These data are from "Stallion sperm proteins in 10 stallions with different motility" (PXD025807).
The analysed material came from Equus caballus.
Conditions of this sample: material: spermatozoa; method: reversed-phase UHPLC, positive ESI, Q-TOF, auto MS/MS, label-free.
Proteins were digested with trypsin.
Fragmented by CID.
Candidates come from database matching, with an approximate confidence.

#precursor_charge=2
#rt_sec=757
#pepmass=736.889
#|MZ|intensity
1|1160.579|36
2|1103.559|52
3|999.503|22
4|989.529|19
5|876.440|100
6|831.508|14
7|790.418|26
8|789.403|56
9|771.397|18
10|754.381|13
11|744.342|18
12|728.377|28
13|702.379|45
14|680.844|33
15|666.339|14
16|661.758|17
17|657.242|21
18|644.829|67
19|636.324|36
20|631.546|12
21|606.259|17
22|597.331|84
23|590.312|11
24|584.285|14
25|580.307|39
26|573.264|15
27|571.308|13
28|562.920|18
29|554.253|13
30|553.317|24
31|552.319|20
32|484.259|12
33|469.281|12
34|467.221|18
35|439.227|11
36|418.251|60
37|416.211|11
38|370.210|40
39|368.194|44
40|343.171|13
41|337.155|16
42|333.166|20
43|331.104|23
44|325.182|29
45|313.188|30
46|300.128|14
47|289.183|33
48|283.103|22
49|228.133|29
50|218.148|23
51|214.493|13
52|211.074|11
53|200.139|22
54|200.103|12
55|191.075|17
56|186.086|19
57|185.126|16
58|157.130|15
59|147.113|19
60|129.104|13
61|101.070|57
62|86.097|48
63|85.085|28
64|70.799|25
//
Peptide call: IAQGNLSSADVQAAK - 99%
Monoisotopic mass: 1471.7631 Da | Cleavages seen: 10 of 14 | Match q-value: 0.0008 | Precursor neutral mass: 1471.763 Da | Residues whose order the peaks leave open: I1-A2, A9-Q12
Fragment matches: L/I immonium 86.097, Q immonium 101.070, y1 147.113, b2 185.126, internal-QG 186.086, internal-AQ 200.103, y2-H2O 200.139, y2 218.148, internal-NL 228.133, y3 289.183, internal-QGN 300.128, b3 313.188, b4 370.210, b5-NH3 467.221, b5 484.259, b6-NH3 580.307, b6 597.331, y13-NH3++ 636.324, y13++ 644.829, y7 702.379, prec-NH3++ 728.377, b8-NH3 754.381, b8 771.397, y8 789.403, y9 876.440, y10 989.529, y11 1103.559, y12 1160.579